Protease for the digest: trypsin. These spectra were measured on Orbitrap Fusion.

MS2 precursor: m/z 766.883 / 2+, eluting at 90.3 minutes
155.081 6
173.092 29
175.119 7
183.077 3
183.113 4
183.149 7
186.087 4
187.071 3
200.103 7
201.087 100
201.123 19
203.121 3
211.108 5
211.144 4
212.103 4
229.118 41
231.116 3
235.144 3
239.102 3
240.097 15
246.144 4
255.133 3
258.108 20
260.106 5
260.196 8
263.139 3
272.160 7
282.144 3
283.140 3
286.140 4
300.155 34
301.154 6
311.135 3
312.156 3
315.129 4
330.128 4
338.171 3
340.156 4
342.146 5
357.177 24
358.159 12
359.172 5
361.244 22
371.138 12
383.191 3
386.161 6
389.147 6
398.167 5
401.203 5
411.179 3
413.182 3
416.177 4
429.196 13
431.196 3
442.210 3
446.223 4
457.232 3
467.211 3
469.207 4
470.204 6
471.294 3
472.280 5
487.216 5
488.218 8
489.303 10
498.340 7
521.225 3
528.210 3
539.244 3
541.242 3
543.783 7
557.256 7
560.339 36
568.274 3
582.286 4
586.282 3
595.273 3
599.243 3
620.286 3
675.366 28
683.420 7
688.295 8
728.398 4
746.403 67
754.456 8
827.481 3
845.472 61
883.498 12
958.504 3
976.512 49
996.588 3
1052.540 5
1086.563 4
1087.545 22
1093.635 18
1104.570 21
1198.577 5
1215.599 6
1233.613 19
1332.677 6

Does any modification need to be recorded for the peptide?
Nope.

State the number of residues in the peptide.
Residue count: 14.

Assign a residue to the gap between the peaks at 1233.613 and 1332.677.
The gap equals 99.064 and corresponds to valine (V), which has a residue mass of 99.068.

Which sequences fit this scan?
AEVEQMVADAQTLK
Confidence: 99%
Other contenders: none in contention

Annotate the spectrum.
y2 = 260.196, y3 = 361.244, y4 = 489.303, y5 = 560.339, y6 = 675.366, y7 = 746.403, y8 = 845.472, y9 = 976.512, y10 = 1104.570, y11 = 1233.613, y12 = 1332.677, b2 = 201.087, b3 = 300.155, b4 = 429.196, b5 = 557.256, b6 = 688.295, y4-H2O = 471.294, y4-NH3 = 472.280, y7-H2O = 728.398, y9-H2O = 958.504, y10-H2O = 1086.563, y10-NH3 = 1087.545, y10-H2O^2 = 543.783, y11-H2O = 1215.599, b2-H2O = 183.077, b3-H2O = 282.144, b5-H2O = 539.244, a2 = 173.092, a3 = 272.160, a4 = 401.203, AD internal = 187.071, AQ internal = 200.103, EV-CO internal = 201.123, MV-CO internal = 203.121, EV-H2O internal = 211.108, EV internal = 229.118, MV internal = 231.116, EQ-H2O internal = 240.097, EQ internal = 258.108, QM internal = 260.106, VAD internal = 286.140, DAQ internal = 315.129, VEQ internal = 357.177, EVE internal = 358.159, QMV internal = 359.172, EQM-H2O internal = 371.138, EQM internal = 389.147, DAQT internal = 416.177, VEQM internal = 488.218

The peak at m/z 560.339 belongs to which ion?
m/z 560.339 represents y5, namely the last 5 residues (AQTLK), charge 1+.

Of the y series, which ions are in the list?
y2, y3, y4, y5, y6, y7, y8, y9, y10, y11 and y12.